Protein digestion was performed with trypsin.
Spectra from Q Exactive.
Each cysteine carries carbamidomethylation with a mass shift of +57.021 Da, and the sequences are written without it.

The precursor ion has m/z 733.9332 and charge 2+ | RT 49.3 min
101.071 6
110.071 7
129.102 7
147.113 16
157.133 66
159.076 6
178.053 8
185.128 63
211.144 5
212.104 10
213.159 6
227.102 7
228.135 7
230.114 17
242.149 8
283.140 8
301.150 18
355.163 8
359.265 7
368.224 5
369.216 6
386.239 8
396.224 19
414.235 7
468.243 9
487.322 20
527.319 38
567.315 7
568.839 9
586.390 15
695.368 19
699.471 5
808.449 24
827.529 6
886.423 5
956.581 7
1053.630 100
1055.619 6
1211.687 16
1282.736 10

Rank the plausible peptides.
1. ALAGTPEQLVQLVK, 0.99

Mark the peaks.
147.113 y1
359.265 y3
487.322 y4
586.390 y5
699.471 y6
827.529 y7
956.581 y8
1053.630 y9
527.319 y9(2+)
1211.687 y11
1282.736 y12
185.128 b2
414.235 b5
129.102 y1-18
568.839 y10-18(2+)
396.224 b5-18
157.133 a2
386.239 a5
159.076 internal GT
212.104 internal AGT-18
213.159 internal LV
227.102 internal PE
228.135 internal VQ
230.114 internal AGT
242.149 internal QL
355.163 internal PEQ
468.243 internal PEQL
567.315 internal PEQLV
695.368 internal PEQLVQ
101.071 imm. Q

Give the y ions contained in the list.
y1, y3, y4, y5, y6, y7, y8, y9, y11 and y12.